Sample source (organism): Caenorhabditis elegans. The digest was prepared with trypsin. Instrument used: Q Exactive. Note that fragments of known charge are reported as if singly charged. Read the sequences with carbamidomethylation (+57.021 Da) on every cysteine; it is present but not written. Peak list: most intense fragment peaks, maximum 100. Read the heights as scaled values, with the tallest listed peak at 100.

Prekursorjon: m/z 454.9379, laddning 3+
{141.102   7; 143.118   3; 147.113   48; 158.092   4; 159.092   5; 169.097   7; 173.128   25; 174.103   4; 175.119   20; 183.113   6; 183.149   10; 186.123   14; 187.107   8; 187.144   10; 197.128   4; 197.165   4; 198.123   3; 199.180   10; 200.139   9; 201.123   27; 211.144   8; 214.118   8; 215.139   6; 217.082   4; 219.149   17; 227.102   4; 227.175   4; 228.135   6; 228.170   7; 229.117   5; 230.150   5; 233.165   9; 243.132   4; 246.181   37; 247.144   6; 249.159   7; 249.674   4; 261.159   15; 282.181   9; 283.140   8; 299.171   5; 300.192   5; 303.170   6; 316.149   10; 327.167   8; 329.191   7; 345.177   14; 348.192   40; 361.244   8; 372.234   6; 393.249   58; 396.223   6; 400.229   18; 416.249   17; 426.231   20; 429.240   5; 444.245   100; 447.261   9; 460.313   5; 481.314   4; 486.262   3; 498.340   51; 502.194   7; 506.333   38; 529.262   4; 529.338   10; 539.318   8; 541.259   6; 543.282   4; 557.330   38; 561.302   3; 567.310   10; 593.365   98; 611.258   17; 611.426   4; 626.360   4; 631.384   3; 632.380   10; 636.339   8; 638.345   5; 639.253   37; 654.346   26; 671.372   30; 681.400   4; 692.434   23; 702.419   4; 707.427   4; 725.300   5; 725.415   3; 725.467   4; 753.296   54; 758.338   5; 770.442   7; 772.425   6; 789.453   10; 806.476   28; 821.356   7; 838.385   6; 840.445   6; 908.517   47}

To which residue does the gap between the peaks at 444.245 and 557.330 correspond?
The difference is 113.085, which corresponds to leucine or isoleucine (L/I), residue mass 113.084.

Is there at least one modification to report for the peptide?
Modifications to report: none.

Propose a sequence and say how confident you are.
KTDVINVSIFVK
Est. probability: 99%

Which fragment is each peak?
  147.113 y1+
  169.097 internal-VS-H2O
  173.128 internal-SI-CO
  183.113 internal-SI-H2O
  186.123 internal-NV-CO
  187.107 internal-VS
  197.128 y3++
  200.139 internal-IN-CO
  201.123 internal-SI
  214.118 internal-NV
  217.082 internal-TD
  219.149 internal-FV-CO
  228.135 internal-IN
  228.170 y2-H2O+
  230.150 b2+
  233.165 internal-IF-CO
  246.181 y2+
  247.144 internal-FV
  261.159 internal-IF
  282.181 internal-VSI-H2O
  300.192 internal-VSI
  316.149 internal-TDV
  327.167 b3-H2O+
  345.177 b3+
  348.192 internal-SIF
  393.249 y3+
  416.249 a4+
  426.231 b4-H2O+
  429.240 b8++
  444.245 b4+
  447.261 internal-VSIF
  506.333 y4+
  529.338 a5+
  539.318 b5-H2O+
  557.330 b5+
  593.365 y5+
  654.346 b6-NH3+
  671.372 b6+
  692.434 y6+
  770.442 b7+
  789.453 y7-NH3+
  806.476 y7+
  840.445 b8-NH3+

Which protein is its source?
Acetyl-CoA carboxylase (pod-2, H2L0M0), residues 1184 to 1195.

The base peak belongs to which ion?
The ion at m/z 444.245 is b4+, corresponding to the first 4 residues (KTDV), charge 1+.

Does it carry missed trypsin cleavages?
1 missed: after K1.

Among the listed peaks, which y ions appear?
y1, y2, y3, y4, y5, y6 and y7.